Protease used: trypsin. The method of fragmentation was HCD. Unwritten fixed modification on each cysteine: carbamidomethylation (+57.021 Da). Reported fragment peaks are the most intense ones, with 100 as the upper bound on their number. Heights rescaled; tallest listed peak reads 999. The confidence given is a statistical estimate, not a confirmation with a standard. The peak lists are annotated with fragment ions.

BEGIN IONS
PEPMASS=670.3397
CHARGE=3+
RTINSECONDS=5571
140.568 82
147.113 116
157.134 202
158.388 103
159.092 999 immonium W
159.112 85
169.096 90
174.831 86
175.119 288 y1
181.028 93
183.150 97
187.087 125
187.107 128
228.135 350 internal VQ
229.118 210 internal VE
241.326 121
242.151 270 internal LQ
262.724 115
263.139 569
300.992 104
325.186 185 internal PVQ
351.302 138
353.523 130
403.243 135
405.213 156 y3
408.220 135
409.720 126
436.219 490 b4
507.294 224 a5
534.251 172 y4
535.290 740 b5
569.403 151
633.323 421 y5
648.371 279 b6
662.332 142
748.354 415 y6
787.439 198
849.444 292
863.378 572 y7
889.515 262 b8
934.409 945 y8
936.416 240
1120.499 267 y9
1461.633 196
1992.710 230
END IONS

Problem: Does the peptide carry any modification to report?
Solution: Yes: cyclisation to pyroglutamate on the N-terminus.

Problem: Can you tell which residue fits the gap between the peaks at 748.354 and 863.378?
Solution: Gap 115.024: aspartate (D), residue mass 115.027.

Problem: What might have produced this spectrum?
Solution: (pyro)-QPVQVLQIWADDVETER
Posterior probability: 0.99
Alternatives: none close

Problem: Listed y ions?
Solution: y1, y3, y4, y5, y6, y7, y8 and y9.